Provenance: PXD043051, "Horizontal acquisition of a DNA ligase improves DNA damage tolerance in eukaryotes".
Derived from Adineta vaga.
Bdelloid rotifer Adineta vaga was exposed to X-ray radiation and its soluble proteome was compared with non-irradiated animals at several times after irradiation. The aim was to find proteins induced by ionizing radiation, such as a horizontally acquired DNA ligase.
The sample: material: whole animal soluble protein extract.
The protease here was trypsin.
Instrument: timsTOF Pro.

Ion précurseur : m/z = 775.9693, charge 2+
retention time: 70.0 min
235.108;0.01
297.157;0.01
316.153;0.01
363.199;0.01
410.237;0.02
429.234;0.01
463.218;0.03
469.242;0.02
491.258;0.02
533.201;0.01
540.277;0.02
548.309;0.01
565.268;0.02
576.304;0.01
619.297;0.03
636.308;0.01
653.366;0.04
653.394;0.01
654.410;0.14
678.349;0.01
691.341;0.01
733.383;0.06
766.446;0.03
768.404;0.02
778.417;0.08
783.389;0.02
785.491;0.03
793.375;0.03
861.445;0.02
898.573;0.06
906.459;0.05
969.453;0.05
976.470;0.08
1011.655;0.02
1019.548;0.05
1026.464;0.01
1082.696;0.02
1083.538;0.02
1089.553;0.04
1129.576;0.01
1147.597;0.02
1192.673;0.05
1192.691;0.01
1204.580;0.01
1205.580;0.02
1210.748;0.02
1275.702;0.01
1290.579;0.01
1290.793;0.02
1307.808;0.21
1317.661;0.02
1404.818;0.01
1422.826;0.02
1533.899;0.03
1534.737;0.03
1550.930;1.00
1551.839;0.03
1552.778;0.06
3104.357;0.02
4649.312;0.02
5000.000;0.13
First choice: KDPQAILQALNIVK
Reliability: uncertain, 50%
Alternatives: KDPQAIIQALNIVK (uncertain, 50%)
Mass alone cannot separate the I and L versions.
Precursor neutral mass: 1549.924 Da
Explained peaks (first sequence):
235.108;0.01 [none]
297.157;0.01 [internal PQA]
316.153;0.01 [none]
363.199;0.01 [none]
410.237;0.02 [none]
429.234;0.01 [none]
463.218;0.03 [none]
469.242;0.02 [b4]
491.258;0.02 [none]
533.201;0.01 [none]
540.277;0.02 [b5]
548.309;0.01 [none]
565.268;0.02 [none]
576.304;0.01 [none]
619.297;0.03 [none]
636.308;0.01 [none]
653.366;0.04 [b6]
653.394;0.01 [none]
654.410;0.14 [y12++]
678.349;0.01 [none]
691.341;0.01 [none]
733.383;0.06 [none]
766.446;0.03 [b7]
768.404;0.02 [none]
778.417;0.08 [none]
783.389;0.02 [none]
785.491;0.03 [y7]
793.375;0.03 [none]
861.445;0.02 [none]
898.573;0.06 [y8]
906.459;0.05 [none]
969.453;0.05 [none]
976.470;0.08 [none]
1011.655;0.02 [y9]
1019.548;0.05 [none]
1026.464;0.01 [none]
1082.696;0.02 [y10]
1083.538;0.02 [none]
1089.553;0.04 [none]
1129.576;0.01 [none]
1147.597;0.02 [none]
1192.673;0.05 [b11]
1192.691;0.01 [none]
1204.580;0.01 [none]
1205.580;0.02 [none]
1210.748;0.02 [y11]
1275.702;0.01 [none]
1290.579;0.01 [none]
1290.793;0.02 [y12-NH3]
1307.808;0.21 [y12]
1317.661;0.02 [none]
1404.818;0.01 [b13]
1422.826;0.02 [y13]
1533.899;0.03 [none]
1534.737;0.03 [none]
1550.930;1.00 [p]
1551.839;0.03 [none]
1552.778;0.06 [none]
3104.357;0.02 [none]
4649.312;0.02 [none]
5000.000;0.13 [none]